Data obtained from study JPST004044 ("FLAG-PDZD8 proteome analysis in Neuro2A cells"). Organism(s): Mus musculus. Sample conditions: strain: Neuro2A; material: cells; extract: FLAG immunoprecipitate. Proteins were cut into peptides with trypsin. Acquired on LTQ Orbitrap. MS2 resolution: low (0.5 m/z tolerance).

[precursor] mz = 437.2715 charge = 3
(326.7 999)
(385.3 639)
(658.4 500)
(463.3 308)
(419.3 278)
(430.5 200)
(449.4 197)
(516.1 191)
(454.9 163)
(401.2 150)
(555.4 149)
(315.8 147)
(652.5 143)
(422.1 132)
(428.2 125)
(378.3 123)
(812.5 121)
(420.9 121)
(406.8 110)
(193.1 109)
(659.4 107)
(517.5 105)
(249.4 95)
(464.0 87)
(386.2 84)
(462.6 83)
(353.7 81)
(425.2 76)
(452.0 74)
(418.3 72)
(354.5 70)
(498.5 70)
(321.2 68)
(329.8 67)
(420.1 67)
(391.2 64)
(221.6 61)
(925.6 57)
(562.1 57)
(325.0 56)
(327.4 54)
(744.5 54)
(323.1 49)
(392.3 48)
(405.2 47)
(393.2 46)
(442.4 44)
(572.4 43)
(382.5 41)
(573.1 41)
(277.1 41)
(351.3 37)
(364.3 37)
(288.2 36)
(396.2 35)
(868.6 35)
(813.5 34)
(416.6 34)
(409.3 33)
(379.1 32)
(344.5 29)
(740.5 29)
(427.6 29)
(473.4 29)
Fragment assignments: 326.7 -> y6^2, 385.3 -> y3, 658.4 -> b5, 463.3 -> b8^2, 555.4 -> y5, 652.5 -> y6, 378.3 -> b6^2, 812.5 -> b7, 406.8 -> b7^2, 659.4 -> b5 iso1, 517.5 -> y9^2, 386.2 -> y3 iso1, 498.5 -> y4, 329.8 -> b5^2, 925.6 -> b8, 277.1 -> b2, 288.2 -> y2, 813.5 -> b7 iso1
Sequence: YLK[Carbamidomethyl]PVPGLPLR
Conf.: 0.80
Other possibilities: [Carbamidomethyl]-YLKPVPGLPLR 0.05
Same sequence; the site is what is uncertain.
From protein: PDZ domain-containing protein 8 (Pdzd8, B9EJ80) | Location: 47-57 | Organism: Mus musculus